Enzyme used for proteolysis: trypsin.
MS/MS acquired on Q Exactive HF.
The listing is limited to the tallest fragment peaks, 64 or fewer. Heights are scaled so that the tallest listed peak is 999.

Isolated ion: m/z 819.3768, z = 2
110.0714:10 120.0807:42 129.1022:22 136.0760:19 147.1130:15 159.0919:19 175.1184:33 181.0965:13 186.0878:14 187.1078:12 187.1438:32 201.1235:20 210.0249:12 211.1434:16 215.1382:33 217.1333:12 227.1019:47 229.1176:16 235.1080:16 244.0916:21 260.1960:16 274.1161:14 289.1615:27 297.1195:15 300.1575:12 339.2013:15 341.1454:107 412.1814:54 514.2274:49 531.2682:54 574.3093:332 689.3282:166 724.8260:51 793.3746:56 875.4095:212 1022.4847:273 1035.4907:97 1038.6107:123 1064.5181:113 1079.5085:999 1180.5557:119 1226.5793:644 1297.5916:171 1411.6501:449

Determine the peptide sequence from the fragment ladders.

Precursor record: m/z 819.3768 | charge 2+ | neutral mass 1636.739 Da.

y ions in order from the C-terminus, measured from water plus a proton (19.018):
y1 175.1184: +156.1006 = R
y? 289.1615: +114.0431 = a gap consistent with N, or G + G
y? 574.3093: +285.1478 = a gap (could be E + R, or V + W, in either order)
y? 689.3282: +115.0189 = D
y? 875.4095: +186.0813 = W
y? 1022.4847: +147.0752 = F
y? 1079.5085: +57.0238 = G
y? 1226.5793: +147.0708 = F
y? 1411.6501: +185.0708 = a gap (could be A + N, or G + Q, in either order)
Spacing between the final y ion and MH+: 226.10 = a gap (could be E + P, in either order)

The b series goes from the N-terminus, and its starting value is a proton (1.007):
b2 227.1019: +226.0946 = a gap (could be E + P, in either order)
b3 341.1454: +114.0435 = N
b4 412.1814: +71.0360 = A

The steps fix <gap 226.0946>NAFGFWD<gap 285.1478><gap 114.0431>R, where a mass stands for residues that they leave open.

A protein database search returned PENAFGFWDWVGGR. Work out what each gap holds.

226.0946: PE, 226.095 by calculation
285.1478: WV, 285.148 by calculation
114.0431: GG, 114.043 by calculation
The peptide's calculated mass is 1636.742 Da.

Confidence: 0.99
Peak assignments: 120.0807 = imm(F), 159.0919 = imm(W), 175.1184 = y1, 186.0878 = internal-NA, 227.1019 = b2, 244.0916 = internal-EN, 289.1615 = y3, 341.1454 = b3, 412.1814 = b4, 574.3093 = y5, 689.3282 = y6, 875.4095 = y7, 1022.4847 = y8, 1079.5085 = y9, 1226.5793 = y10, 1297.5916 = y11, 1411.6501 = y12